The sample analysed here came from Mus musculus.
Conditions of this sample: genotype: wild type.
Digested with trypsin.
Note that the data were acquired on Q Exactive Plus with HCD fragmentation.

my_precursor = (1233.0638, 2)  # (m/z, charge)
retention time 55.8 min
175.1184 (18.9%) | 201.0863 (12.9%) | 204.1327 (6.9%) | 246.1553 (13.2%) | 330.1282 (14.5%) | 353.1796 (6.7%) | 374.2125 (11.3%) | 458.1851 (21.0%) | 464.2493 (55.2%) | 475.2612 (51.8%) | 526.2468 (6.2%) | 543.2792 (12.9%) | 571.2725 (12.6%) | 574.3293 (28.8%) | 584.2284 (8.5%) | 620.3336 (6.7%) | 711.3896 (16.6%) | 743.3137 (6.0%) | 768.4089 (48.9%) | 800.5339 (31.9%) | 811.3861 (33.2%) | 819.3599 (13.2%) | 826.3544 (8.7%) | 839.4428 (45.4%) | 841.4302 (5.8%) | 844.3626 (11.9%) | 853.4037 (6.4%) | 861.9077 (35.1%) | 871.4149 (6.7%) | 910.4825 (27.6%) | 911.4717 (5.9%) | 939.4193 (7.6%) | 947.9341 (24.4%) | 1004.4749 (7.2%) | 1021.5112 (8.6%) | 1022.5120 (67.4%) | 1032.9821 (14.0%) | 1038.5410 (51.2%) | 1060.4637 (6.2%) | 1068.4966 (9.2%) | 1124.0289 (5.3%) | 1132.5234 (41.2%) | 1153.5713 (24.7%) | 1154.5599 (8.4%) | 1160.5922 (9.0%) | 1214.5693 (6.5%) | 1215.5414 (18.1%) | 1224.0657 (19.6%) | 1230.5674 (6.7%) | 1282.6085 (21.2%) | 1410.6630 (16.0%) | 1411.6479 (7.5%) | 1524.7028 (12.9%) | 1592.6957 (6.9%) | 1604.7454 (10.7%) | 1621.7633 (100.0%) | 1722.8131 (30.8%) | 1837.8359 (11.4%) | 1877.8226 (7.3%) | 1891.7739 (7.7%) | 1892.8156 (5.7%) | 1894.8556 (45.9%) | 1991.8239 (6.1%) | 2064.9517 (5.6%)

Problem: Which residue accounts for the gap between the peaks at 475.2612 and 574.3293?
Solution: That is a gap of 99.0681, so it matches valine (V) (residue mass 99.0684).

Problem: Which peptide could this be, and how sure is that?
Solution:
#1 AEEAGIGDTPNQEDQAAGHVTQAR 99%

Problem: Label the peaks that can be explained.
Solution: 1621.7633 is y15; 475.2612 is y4; 1038.5410 is y10; 768.4089 is y7; 1894.8556 is y18; 839.4428 is y8; 861.9077 is y16 2+; 811.3861 is y15 2+; 1722.8131 is y16; 574.3293 is y5; 910.4825 is y9; 1153.5713 is y11; 947.9341 is y18 2+; 1282.6085 is y12; 458.1851 is b5; 1224.0657 is precursor-H2O 2+; 175.1184 is y1; 711.3896 is y6; 1410.6630 is y13; 330.1282 is b3; 1032.9821 is y20 2+; 246.1553 is y2; 1524.7028 is y14; 543.2792 is a6; 201.0863 is b2; 571.2725 is b6; 844.3626 is b9; 1837.8359 is y17; 374.2125 is y3; 1604.7454 is y15-NH3; 1068.4966 is y21 2+; 826.3544 is b9-H2O; 1021.5112 is y10-NH3; 584.2284 is int. PNQED; 939.4193 is y18-NH3 2+; 1877.8226 is y18-NH3; 1004.4749 is y19 2+; 853.4037 is y16-NH3 2+; 743.3137 is b8; 2064.9517 is y20; 1124.0289 is y22-H2O 2+

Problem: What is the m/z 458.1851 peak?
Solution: At m/z 458.1851: b5, corresponding to the first 5 residues (AEEAG), charge 1+.